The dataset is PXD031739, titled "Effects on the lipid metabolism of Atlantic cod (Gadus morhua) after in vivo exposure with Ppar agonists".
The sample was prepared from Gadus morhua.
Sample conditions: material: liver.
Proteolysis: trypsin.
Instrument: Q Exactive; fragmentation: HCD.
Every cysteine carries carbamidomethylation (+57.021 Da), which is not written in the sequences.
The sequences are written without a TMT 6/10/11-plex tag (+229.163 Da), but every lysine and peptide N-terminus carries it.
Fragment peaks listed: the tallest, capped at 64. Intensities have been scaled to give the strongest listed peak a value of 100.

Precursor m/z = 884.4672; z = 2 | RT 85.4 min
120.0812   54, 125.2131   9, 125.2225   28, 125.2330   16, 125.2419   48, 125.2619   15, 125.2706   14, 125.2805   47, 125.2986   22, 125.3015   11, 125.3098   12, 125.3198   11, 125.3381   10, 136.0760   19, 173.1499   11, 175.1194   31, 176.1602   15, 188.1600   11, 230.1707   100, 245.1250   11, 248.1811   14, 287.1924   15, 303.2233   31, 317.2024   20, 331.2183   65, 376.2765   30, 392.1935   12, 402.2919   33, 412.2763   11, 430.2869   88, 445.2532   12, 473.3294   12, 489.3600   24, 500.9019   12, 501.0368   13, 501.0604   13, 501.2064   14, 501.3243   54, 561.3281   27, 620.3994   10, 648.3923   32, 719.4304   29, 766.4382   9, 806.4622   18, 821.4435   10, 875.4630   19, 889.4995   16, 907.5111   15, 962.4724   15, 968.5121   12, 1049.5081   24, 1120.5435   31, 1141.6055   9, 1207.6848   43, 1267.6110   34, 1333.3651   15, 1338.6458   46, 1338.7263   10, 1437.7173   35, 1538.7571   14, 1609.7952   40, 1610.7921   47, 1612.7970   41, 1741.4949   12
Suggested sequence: TVAFASTFSAFFSR (0.99)
Mods: only the fixed ones
Chemical formula: C81[13C]4H123N18[15N]O22
Calculated mass: 1766.9195 Da
Stretches of unproven order: F8-S9, A10-S13
Assignments:
175.1194 → y1+
962.4724 → y8+
1049.5081 → y9+
1120.5435 → y10+
1267.6110 → y11+
1338.6458 → y12+
1437.7173 → y13+
331.2183 → b1+
430.2869 → b2+
501.3243 → b3+
648.3923 → b4+
719.4304 → b5+
806.4622 → b6+
907.5111 → b7+
1141.6055 → b9+
245.1250 → y2-NH3+
392.1935 → y3-NH3+
412.2763 → b2-H2O+
889.4995 → b7-H2O+
303.2233 → a1+
402.2919 → a2+
473.3294 → a3+
620.3994 → a4+
875.4630 → precursor-H2O++
120.0812 → F immonium
230.1707 → tag ion